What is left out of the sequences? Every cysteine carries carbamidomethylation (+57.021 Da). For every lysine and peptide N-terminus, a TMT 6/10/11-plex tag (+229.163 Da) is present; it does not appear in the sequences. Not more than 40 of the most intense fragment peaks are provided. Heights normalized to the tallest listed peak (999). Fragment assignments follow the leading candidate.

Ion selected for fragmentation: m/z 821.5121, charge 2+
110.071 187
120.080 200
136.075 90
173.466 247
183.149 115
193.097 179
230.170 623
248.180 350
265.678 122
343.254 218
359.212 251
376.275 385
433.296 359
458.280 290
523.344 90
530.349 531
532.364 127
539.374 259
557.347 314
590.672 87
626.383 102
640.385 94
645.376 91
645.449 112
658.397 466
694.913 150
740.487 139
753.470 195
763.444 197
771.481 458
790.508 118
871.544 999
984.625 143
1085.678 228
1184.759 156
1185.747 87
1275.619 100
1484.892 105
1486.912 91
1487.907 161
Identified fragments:
mz,ion
230.17,whole tag
359.21,b1+
376.28,y1+
433.30,y2+
458.28,b2+
532.36,y3+
557.35,b3+
640.39,b4-H2O+
645.45,y4+
658.40,b4+
753.47,b5-H2O+
771.48,b5+
871.54,y6+
984.63,y7+
1085.68,y8+
Top candidate: EVVTLPELVGK [confident, 99%]
Modifications: only the fixed ones
Formula: C70[13C]8H134N14[15N]2O21
Precursor mass error: -1.3 ppm
Share of listed intensity explained: 55%
Bond coverage: 9 of 10
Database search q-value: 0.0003
Taxon: Chaetomium thermophilum
Neutral mass: 1641.010 Da

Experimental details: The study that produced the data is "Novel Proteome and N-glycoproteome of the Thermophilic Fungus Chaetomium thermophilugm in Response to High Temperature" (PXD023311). Source organism: Thermochaetoides thermophila. Sample details: strain: CGMCC 3.17990; material: mycelium; medium: CCM medium; time: 3 days growth; temperature: 30, 50 and 55 °C mixed in one TMT set; fraction: 6. Digestion: trypsin. The instrument in this experiment was Q Exactive Plus; ions were fragmented by HCD.